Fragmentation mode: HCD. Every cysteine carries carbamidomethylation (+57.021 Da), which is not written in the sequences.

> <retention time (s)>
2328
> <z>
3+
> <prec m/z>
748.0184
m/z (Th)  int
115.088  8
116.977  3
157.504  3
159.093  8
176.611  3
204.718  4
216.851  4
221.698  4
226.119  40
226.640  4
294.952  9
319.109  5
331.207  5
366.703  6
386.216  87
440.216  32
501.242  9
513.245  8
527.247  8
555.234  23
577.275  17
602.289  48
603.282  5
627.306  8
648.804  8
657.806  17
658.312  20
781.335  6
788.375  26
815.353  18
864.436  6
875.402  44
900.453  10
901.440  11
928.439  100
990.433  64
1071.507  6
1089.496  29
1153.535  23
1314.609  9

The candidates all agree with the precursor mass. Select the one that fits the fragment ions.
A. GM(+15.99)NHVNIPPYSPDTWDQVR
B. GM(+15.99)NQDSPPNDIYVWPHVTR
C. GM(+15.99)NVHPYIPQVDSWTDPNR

Select C (GM(+15.99)NVHPYIPQVDSWTDPNR).

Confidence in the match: secure
Peak annotations: 159.093: immonium W, 226.119: int. PQ, 319.109: b3, 386.216: y3, 440.216: int. PQVD, 501.242: y4, 513.245: b9(2+), 527.247: int. PQVDS, 555.234: b5, 577.275: b10(2+), 602.289: y5, 648.804: y11-H2O(2+), 657.806: y11(2+), 658.312: y11(2+) 13C, 788.375: y6, 815.353: b7, 864.436: b8-CH4SO, 875.402: y7, 928.439: b8, 990.433: y8, 1089.496: y9, 1153.535: b10, 1314.609: y11